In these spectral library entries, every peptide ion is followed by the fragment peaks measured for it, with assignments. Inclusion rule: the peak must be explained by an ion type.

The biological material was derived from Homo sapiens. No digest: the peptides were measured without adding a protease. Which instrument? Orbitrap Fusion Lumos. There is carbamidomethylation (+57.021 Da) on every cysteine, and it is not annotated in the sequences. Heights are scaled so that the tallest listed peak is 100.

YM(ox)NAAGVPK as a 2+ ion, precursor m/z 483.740
129.065 4 AG internal
129.102 18 y1-H2O
136.076 63 imm. Y
147.112 12 y1
186.086 20 NA internal
226.154 16 y2-H2O
244.165 100 y2
247.107 11 b2-CH4SO
311.105 25 b2
314.145 12 NAAG internal
425.145 7 b3
451.739 25 precursor-CH4SO^2
471.291 20 y5
496.184 8 b4
542.329 18 y6
560.249 7 b6-CH4SO
656.370 71 y7
659.315 14 b7-CH4SO
706.287 10 b7-NH3
803.407 30 y8
Confidence in the match: 0.99

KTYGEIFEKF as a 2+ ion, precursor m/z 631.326
120.080 7 imm. F
136.075 5 imm. Y
166.086 3 y1
294.181 11 y2
350.134 3 YGE internal
405.212 3 y3-H2O
423.222 3 y3
562.254 4 b5-NH3
579.276 5 b5
622.315 6 precursor-H2O^2
622.816 17 precursor-NH3^2
664.362 2 a6
692.357 5 b6
839.428 7 b7
869.437 7 y7
968.473 27 b8
1032.505 21 y8
1133.548 23 y9
1261.640 100 precursor
Confidence in the match: 0.99

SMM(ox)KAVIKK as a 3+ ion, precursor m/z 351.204
129.102 100 y1-H2O
130.086 13 y1-NH3
147.113 23 y1
191.085 25 a2
257.196 6 y2-H2O
275.207 16 y2
385.267 13 y7-CH4SO^2
388.291 16 y3
417.265 12 y7^2
450.786 6 y8-CH4SO^2
482.786 8 y8^2
487.360 6 y4
558.396 18 y5
565.246 10 b5
686.490 14 y6
Confidence in the match: 0.98